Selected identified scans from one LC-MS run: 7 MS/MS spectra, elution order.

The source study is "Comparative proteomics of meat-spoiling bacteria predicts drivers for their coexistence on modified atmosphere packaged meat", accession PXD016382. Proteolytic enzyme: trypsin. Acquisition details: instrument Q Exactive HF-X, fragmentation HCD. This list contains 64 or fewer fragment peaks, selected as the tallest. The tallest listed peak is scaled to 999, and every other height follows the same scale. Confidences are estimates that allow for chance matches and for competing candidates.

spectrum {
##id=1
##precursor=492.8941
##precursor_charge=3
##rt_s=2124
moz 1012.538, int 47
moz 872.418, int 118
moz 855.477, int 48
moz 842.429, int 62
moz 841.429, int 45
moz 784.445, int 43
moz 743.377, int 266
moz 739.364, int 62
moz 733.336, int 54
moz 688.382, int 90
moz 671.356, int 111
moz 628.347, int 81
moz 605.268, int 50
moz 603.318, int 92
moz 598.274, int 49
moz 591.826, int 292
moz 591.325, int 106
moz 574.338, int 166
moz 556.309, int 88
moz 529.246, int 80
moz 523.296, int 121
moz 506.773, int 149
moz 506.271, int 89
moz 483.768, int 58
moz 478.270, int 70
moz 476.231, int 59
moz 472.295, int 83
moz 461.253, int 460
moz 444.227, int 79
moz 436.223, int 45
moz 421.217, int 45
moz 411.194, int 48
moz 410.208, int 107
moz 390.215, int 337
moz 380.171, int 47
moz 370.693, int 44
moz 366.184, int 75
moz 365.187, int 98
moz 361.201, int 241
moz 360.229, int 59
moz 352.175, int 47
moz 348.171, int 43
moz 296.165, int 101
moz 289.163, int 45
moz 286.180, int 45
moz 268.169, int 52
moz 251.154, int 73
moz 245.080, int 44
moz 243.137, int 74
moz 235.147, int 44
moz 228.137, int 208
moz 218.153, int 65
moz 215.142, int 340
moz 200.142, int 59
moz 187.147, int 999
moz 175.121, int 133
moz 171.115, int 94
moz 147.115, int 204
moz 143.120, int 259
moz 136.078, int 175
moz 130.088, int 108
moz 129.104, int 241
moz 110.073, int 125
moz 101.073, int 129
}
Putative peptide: HLDYSQQEDWR
Probability: 0.90
Peak assignments:
101.073 imm(Q)
110.073 imm(H)
136.078 imm(Y)
175.121 y(1)
251.154 b(2)
348.171 b(3)-H2O
361.201 y(2)
366.184 b(3)
476.231 y(3)
529.246 b(4)
598.274 b(5)-H2O
733.336 y(5)

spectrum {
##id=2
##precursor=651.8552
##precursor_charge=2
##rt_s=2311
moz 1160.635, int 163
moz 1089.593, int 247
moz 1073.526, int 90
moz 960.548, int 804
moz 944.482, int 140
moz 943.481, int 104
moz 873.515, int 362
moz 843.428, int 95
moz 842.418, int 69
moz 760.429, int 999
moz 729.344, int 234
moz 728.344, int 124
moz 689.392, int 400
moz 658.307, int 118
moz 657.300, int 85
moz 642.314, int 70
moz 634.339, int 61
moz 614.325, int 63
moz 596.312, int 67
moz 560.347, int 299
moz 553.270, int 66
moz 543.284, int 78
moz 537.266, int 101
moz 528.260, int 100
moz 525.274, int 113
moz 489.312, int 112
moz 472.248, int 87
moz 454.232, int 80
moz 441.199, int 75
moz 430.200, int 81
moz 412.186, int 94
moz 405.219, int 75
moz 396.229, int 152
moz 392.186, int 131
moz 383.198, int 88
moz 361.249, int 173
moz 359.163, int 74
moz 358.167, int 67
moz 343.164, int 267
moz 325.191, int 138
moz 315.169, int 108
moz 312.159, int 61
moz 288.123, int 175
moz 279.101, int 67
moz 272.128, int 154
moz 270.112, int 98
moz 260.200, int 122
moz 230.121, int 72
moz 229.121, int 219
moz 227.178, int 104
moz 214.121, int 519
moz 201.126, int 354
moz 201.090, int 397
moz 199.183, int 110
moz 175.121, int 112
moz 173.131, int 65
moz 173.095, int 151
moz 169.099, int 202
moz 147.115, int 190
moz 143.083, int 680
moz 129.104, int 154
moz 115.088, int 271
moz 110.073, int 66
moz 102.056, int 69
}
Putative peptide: AAAESLAEAQTLK
Probability: 0.99
Peak assignments:
102.056 imm(E)
115.088 a(2)
129.104 y(1)-H2O
143.083 b(2)
147.115 y(1)
173.095 internal AE-CO
173.131 internal SL-CO
201.090 internal AE
201.126 internal SL
214.121 b(3)
260.200 y(2)
270.112 internal AES-H2O
272.128 internal AAE
288.123 internal AES
315.169 a(4)
343.164 b(4)
359.163 internal AAES
361.249 y(3)
412.186 b(5)-H2O
430.200 b(5)
489.312 y(4)
525.274 b(6)-H2O
543.284 b(6)
560.347 y(5)
596.312 b(7)-H2O
614.325 b(7)
689.392 y(6)
760.429 y(7)
873.515 y(8)
960.548 y(9)
1089.593 y(10)
1160.635 y(11)

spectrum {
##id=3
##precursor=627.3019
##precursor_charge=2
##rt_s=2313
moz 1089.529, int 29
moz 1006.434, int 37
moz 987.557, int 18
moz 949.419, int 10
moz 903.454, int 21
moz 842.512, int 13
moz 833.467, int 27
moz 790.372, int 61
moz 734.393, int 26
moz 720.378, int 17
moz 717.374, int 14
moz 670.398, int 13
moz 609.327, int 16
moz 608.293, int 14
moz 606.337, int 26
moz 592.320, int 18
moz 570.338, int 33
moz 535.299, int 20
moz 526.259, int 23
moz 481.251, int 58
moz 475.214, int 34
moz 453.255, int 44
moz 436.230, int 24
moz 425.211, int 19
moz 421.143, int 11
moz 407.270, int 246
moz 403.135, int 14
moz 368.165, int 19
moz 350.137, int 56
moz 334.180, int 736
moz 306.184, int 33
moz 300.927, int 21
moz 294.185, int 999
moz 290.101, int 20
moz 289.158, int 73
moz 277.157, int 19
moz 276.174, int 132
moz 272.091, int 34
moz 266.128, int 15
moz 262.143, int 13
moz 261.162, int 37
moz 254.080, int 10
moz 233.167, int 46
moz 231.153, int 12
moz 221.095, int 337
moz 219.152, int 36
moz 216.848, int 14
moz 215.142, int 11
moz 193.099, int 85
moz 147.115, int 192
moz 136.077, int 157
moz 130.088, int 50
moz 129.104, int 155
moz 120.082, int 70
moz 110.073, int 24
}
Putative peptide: DSSMVQAAM(ox)AVK
Probability: 0.90
Peak assignments:
129.104 y(1)-H2O
130.088 y(1)-NH3
147.115 y(1)
272.091 b(3)-H2O
290.101 b(3)
403.135 b(4)-H2O
421.143 b(4)
535.299 y(5)
606.337 y(6)
670.398 y(7)-CH4SO
717.374 y(7)-NH3
734.393 y(7)
833.467 y(8)
Another precursor seems to contribute: YGEIYTTYDK/2 at m/z 626.79, with b(2) 221.095, y(2) 262.143, b(3) 350.137, y(3) 425.211, y(4) 526.259, y(6) 790.372, y(7) 903.454, y(9) 1089.529

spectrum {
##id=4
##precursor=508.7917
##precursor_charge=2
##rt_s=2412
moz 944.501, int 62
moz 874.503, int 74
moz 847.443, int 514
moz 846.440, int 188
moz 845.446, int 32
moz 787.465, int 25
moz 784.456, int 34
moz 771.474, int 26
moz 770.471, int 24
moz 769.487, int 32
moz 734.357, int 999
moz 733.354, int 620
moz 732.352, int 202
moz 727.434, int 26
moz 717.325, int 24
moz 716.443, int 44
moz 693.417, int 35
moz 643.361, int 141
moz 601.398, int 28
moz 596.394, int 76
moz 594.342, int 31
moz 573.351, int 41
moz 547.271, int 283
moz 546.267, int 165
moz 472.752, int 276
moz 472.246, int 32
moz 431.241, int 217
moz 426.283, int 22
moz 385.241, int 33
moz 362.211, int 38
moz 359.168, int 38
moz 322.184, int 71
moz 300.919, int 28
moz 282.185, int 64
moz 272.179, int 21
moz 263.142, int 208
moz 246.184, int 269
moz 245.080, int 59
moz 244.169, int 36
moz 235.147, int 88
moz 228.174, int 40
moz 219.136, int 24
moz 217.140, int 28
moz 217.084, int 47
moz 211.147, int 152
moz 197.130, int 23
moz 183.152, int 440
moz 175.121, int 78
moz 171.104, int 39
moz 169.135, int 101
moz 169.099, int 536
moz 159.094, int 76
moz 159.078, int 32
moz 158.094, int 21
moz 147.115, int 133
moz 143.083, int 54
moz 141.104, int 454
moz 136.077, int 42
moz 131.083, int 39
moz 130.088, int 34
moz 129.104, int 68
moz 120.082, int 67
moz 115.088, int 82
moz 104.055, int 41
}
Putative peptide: AASADVEIIK
Probability: 0.90
Peak assignments:
115.088 a(2)
129.104 y(1)-H2O
130.088 y(1)-NH3
143.083 b(2)
147.115 y(1)
601.398 y(5)
787.465 y(7)
874.503 y(8)

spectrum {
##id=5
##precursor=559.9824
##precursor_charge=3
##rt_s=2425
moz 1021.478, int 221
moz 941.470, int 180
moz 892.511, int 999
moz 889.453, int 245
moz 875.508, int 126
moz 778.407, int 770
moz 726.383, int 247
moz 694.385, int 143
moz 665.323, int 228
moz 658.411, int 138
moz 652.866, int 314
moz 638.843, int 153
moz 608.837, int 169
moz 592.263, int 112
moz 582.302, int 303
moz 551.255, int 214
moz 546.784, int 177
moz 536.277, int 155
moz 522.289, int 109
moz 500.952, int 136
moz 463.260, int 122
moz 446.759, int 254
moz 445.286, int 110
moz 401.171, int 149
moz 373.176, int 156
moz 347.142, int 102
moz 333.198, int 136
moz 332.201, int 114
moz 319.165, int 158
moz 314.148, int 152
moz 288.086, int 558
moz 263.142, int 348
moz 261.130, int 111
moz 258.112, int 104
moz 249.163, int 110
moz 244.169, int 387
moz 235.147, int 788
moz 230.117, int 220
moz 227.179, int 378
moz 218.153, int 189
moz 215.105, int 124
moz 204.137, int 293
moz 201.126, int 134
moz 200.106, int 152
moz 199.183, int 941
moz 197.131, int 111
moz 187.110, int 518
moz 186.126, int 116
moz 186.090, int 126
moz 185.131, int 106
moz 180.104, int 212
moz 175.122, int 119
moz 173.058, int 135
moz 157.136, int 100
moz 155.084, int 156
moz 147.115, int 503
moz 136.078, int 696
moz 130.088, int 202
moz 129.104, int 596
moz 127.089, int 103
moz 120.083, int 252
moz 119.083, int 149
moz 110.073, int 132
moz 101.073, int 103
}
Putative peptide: ILM(ox)AQNVPHNVLNAK
Probability: 0.90
Peak assignments:
101.073 imm(Q)
110.073 imm(H)
129.104 y(1)-H2O
130.088 y(1)-NH3
147.115 y(1)
199.183 a(2)
201.126 y(2)-NH3
218.153 y(2)
227.179 b(2)
314.148 internal AQN
332.201 y(3)
347.142 internal M(ox)AQ
445.286 y(4)
446.759 y(8)++
522.289 y(14)+++
608.837 y(11)-NH3++
652.866 y(12)++
694.385 y(13)-CH4SO++
726.383 y(13)++
892.511 y(8)

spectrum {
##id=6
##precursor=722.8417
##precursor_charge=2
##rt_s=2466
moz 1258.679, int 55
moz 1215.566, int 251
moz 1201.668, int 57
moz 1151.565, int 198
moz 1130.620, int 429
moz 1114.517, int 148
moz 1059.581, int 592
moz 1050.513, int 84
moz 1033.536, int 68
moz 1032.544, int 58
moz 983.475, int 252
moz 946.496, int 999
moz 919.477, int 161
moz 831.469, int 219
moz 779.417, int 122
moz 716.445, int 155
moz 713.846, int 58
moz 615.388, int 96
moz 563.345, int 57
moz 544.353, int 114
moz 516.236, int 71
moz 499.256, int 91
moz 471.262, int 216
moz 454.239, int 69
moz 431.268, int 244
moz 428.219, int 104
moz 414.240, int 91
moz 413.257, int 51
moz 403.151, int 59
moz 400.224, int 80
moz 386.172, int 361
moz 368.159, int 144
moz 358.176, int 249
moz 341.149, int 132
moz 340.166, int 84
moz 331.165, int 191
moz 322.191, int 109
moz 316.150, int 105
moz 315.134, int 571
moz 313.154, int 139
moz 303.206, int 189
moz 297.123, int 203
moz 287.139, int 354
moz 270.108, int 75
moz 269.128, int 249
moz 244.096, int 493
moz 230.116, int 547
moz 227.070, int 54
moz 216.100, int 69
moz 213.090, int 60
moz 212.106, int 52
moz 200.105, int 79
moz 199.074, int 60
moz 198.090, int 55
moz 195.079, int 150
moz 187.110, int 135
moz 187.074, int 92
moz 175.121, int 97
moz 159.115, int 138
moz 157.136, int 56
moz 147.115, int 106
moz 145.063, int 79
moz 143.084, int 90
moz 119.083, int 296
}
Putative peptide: TQTMGM(ox)SEQIFR
Probability: 0.98
Peak assignments:
175.121 y(1)
212.106 b(2)-H2O
213.090 b(2)-NH3
230.116 b(2)
313.154 b(3)-H2O
322.191 y(2)
331.165 b(3)
779.417 y(6)
919.477 y(8)-CH4SO
983.475 y(8)
1050.513 y(9)-CH4SO
1114.517 y(9)
1151.565 y(10)-CH4SO
1215.566 y(10)

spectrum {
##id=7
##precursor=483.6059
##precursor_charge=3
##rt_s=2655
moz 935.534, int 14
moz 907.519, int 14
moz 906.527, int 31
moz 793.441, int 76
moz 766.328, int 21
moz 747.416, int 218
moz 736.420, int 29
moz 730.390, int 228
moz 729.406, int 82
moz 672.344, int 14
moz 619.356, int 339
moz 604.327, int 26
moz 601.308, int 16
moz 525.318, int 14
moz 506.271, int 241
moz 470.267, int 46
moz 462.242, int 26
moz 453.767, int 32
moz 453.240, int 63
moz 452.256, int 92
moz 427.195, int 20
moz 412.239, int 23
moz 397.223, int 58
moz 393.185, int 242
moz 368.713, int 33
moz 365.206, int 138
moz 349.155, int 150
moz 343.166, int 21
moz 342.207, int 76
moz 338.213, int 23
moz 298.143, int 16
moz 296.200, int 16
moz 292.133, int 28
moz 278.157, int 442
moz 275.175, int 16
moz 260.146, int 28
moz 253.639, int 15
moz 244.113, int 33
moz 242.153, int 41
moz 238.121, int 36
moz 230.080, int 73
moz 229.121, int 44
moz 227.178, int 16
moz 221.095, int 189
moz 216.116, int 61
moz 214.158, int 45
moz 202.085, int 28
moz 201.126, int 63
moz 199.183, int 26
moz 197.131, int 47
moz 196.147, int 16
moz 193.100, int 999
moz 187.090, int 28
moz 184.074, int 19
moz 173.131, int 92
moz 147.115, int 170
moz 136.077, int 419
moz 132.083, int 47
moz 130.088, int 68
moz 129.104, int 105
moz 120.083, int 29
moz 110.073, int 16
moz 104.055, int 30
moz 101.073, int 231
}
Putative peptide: NDISLLGPNLHGAK
Probability: 0.90
Peak assignments:
110.073 imm(H)
129.104 y(1)-H2O
130.088 y(1)-NH3
147.115 y(1)
201.126 y(2)-NH3
202.085 a(2)
230.080 b(2)
275.175 y(3)
343.166 b(3)
368.713 y(7)++
397.223 y(8)++
412.239 y(4)
453.767 y(9)++
525.318 y(5)
736.420 y(7)
793.441 y(8)
906.527 y(9)
Another precursor seems to contribute: GYQIIDMK/2 at m/z 484.26, with b(2) 221.095, y(2) 278.157, b(3) 349.155, y(3) 393.185, b(4) 462.242, y(4) 506.271, y(5) 619.356, y(6) 747.416